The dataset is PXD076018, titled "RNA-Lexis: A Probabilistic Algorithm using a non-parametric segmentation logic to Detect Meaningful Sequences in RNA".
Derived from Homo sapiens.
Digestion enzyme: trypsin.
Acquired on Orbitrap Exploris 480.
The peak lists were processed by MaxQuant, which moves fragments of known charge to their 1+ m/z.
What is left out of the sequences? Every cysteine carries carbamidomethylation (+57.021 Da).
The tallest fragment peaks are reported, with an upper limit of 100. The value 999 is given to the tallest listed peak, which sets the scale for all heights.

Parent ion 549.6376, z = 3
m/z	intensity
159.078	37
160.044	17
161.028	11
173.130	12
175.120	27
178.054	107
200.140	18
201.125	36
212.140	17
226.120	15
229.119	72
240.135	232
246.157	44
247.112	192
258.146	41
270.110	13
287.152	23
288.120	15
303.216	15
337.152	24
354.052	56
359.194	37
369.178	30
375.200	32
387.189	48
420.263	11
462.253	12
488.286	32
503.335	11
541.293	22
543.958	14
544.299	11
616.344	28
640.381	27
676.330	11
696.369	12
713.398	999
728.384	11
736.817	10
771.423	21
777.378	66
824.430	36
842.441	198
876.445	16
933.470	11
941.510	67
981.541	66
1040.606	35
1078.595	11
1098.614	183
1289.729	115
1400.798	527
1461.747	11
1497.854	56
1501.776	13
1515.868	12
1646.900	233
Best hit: unknown